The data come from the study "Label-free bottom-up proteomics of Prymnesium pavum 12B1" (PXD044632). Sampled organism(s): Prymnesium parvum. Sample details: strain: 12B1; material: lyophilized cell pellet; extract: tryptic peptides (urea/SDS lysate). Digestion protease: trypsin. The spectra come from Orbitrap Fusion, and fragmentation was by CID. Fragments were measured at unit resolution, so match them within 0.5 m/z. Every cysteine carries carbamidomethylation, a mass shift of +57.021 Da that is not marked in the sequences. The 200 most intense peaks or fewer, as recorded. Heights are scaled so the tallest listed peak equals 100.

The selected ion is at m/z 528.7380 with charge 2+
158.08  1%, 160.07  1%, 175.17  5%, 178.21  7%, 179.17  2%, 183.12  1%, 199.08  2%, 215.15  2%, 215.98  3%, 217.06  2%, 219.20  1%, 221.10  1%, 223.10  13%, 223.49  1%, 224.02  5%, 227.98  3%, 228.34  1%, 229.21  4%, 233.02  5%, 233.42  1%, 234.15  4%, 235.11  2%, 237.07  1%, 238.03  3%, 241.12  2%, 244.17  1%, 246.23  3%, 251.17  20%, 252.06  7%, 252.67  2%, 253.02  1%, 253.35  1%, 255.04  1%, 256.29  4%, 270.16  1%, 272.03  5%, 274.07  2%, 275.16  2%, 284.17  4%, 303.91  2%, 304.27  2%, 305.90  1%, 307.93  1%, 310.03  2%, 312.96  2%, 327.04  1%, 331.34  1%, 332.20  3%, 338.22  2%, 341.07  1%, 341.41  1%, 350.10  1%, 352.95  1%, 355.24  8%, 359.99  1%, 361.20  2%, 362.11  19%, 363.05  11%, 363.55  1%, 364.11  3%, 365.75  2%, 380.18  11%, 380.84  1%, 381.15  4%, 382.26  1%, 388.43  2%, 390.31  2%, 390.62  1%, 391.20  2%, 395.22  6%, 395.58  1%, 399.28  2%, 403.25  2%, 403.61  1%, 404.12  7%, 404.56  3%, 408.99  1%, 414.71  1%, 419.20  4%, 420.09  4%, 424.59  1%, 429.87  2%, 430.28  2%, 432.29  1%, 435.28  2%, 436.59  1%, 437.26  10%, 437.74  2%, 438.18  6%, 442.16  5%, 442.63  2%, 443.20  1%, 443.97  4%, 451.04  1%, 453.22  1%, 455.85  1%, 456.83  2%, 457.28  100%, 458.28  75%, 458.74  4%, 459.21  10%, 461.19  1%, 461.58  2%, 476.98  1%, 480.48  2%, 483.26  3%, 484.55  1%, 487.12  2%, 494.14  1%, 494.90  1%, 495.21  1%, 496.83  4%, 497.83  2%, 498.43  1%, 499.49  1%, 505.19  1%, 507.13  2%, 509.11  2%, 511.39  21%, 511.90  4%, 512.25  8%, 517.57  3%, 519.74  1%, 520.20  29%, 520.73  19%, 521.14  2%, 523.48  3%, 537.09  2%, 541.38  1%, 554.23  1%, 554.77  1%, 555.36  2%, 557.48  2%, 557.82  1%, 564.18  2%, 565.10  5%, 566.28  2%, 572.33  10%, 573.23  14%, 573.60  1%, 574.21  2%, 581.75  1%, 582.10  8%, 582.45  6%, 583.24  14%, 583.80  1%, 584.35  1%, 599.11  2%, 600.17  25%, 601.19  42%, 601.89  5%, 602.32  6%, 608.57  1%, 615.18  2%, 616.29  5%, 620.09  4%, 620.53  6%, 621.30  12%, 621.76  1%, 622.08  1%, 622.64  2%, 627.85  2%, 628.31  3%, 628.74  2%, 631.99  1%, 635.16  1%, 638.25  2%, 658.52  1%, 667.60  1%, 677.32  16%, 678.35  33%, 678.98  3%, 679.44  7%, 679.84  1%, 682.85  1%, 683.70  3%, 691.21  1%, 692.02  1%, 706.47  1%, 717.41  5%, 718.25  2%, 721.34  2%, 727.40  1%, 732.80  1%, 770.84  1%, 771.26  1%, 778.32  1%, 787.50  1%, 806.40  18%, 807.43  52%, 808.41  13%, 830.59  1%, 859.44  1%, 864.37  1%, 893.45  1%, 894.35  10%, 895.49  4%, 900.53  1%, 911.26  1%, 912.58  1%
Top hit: YSEGYPNAR
Certainty: very high, 99%
Alternatives: n/a
PTMs: none
Molecular formula: C46H65N13O16
Precursor error: -5.5 ppm
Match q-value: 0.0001
Source protein: Serine hydroxymethyltransferase (AB1Y20_017475, A0AB34JP43)
Organism: Prymnesium parvum
Peak annotations: 175.17 -> y1; 223.10 -> a2; 233.02 -> b2-H2O; 246.23 -> y2; 251.17 -> b2; 362.11 -> b3-H2O; 380.18 -> b3; 419.20 -> b4-H2O; 437.26 -> b4; 457.28 -> y4; 600.17 -> b5; 677.32 -> y6; 806.40 -> y7